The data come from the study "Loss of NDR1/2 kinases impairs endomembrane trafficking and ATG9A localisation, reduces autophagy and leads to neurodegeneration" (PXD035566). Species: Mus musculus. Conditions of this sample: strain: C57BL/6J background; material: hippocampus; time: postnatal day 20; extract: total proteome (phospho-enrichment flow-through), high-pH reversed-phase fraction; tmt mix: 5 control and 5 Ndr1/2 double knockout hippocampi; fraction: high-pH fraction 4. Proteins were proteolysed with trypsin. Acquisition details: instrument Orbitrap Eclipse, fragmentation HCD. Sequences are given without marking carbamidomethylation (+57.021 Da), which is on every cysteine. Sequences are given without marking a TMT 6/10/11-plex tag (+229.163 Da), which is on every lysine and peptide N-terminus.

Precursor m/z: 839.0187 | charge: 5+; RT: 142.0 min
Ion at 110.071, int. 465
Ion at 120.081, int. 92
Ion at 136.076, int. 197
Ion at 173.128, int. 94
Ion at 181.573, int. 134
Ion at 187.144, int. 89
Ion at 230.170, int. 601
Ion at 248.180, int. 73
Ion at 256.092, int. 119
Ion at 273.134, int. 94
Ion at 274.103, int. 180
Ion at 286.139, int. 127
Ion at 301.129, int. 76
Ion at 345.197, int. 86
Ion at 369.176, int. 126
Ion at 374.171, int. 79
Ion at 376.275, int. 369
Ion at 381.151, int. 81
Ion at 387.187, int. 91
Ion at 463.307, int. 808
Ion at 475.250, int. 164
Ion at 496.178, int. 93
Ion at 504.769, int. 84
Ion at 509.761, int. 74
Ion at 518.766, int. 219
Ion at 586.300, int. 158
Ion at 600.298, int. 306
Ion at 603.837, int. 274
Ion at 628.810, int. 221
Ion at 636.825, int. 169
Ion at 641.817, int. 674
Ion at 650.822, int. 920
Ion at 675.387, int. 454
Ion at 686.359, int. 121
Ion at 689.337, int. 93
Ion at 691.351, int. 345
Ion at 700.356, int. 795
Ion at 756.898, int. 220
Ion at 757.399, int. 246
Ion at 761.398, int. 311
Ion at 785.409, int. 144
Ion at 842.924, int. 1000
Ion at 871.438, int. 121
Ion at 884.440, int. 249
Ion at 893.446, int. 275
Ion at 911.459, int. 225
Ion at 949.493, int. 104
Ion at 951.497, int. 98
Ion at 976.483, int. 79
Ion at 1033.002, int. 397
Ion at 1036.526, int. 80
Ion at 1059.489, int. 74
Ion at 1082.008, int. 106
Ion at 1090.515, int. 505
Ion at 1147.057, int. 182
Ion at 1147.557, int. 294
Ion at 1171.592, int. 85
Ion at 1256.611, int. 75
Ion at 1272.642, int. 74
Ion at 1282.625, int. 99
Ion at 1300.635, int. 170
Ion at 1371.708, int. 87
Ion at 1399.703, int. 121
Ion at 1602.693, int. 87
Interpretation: DRFTAESYTVLGDTLIDGGEHYWEVRFEPDSK, high, 99%
Modifications: only the fixed ones | Monoisotopic mass: 4190.0638 Da | Error: -1.6 ppm | Share of listed intensity explained: 87% | Bond coverage: 20 of 31 | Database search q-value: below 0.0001
Fragment matches:
Ion at 110.071, int. 465 "imm H"
Ion at 120.081, int. 92 "imm F"
Ion at 136.076, int. 197 "imm Y"
Ion at 173.128, int. 94 "?"
Ion at 181.573, int. 134 "?"
Ion at 187.144, int. 89 "?"
Ion at 230.170, int. 601 "intact tag"
Ion at 248.180, int. 73 "?"
Ion at 256.092, int. 119 "GDT-H2O internal"
Ion at 273.134, int. 94 "HY-CO internal"
Ion at 274.103, int. 180 "GDT internal"
Ion at 286.139, int. 127 "LGD internal"
Ion at 301.129, int. 76 "HY internal"
Ion at 345.197, int. 86 "b1"
Ion at 369.176, int. 126 "?"
Ion at 374.171, int. 79 "FEP internal"
Ion at 376.275, int. 369 "y1"
Ion at 381.151, int. 81 "GGEH internal"
Ion at 387.187, int. 91 "LGDT internal"
Ion at 463.307, int. 808 "y2"
Ion at 475.250, int. 164 "b6++"
Ion at 496.178, int. 93 "?"
Ion at 504.769, int. 84 "?"
Ion at 509.761, int. 74 "b7-H2O++"
Ion at 518.766, int. 219 "b7++"
Ion at 586.300, int. 158 "?"
Ion at 600.298, int. 306 "b8++"
Ion at 603.837, int. 274 "y8++"
Ion at 628.810, int. 221 "?"
Ion at 636.825, int. 169 "?"
Ion at 641.817, int. 674 "b9-H2O++"
Ion at 650.822, int. 920 "b9++"
Ion at 675.387, int. 454 "y4"
Ion at 686.359, int. 121 "?"
Ion at 689.337, int. 93 "?"
Ion at 691.351, int. 345 "b10-H2O++"
Ion at 700.356, int. 795 "b10++"
Ion at 756.898, int. 220 "b11++"
Ion at 757.399, int. 246 "b11++ isotope"
Ion at 761.398, int. 311 "y10++"
Ion at 785.409, int. 144 "b12++"
Ion at 842.924, int. 1000 "b13++"
Ion at 871.438, int. 121 "?"
Ion at 884.440, int. 249 "b14-H2O++"
Ion at 893.446, int. 275 "b14++"
Ion at 911.459, int. 225 "y12++"
Ion at 949.493, int. 104 "b6"
Ion at 951.497, int. 98 "y6"
Ion at 976.483, int. 79 "?"
Ion at 1033.002, int. 397 "y15++"
Ion at 1036.526, int. 80 "b7"
Ion at 1059.489, int. 74 "?"
Ion at 1082.008, int. 106 "y16-NH3++"
Ion at 1090.515, int. 505 "y16++"
Ion at 1147.057, int. 182 "y17++"
Ion at 1147.557, int. 294 "y17++ isotope"
Ion at 1171.592, int. 85 "?"
Ion at 1256.611, int. 75 "?"
Ion at 1272.642, int. 74 "a9"
Ion at 1282.625, int. 99 "b9-H2O"
Ion at 1300.635, int. 170 "b9"
Ion at 1371.708, int. 87 "a10"
Ion at 1399.703, int. 121 "b10"
Ion at 1602.693, int. 87 "?"